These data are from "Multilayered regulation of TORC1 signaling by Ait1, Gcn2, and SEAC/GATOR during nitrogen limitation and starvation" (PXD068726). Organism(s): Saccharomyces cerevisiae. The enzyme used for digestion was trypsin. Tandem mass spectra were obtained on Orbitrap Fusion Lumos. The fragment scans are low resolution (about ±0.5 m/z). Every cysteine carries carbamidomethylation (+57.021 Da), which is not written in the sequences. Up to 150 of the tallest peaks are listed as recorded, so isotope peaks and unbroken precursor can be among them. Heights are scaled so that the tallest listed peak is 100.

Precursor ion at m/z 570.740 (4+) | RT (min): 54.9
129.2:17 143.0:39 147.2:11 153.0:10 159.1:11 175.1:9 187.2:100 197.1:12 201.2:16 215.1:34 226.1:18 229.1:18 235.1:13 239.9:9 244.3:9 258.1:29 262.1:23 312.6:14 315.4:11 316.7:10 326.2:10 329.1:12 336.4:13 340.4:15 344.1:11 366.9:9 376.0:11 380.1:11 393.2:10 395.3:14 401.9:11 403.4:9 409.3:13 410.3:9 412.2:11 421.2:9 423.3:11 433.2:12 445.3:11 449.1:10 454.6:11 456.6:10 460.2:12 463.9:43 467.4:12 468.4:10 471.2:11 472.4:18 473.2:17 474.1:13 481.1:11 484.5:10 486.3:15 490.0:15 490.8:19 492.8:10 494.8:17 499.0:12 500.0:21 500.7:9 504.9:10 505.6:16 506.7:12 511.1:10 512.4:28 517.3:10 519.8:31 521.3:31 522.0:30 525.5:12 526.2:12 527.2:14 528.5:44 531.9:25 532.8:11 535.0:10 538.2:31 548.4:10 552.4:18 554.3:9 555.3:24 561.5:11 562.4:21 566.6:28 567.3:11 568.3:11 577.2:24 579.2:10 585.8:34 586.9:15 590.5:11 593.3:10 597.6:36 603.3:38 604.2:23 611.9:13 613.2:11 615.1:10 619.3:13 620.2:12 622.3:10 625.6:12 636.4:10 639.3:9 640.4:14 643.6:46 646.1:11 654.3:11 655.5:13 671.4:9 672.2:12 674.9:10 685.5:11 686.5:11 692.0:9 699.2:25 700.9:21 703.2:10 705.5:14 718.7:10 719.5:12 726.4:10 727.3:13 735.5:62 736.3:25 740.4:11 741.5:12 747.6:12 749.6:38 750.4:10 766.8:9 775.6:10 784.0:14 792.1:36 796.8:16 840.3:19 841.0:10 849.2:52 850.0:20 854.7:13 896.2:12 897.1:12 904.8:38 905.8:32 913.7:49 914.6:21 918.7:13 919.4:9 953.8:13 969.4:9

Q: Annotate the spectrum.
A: b2 at 143.0, y1 at 175.1, b3 at 258.1, y2 at 262.1, y7++ at 463.9, b5 at 486.3, y8++ or y13-H3PO4+++ at 528.5, y9++ at 585.8, y10++ at 643.6, y11++ at 700.9, y12-H3PO4++ at 735.5, y13-H3PO4++ at 792.1, y15-H3PO4++ at 913.7

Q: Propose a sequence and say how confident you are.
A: AADVENLS[Phospho]DDDEHRQNESR 0.99

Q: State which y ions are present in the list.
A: y1, y2, y7, y9, y10 and y11.

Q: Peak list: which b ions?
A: b2, b3 and b5.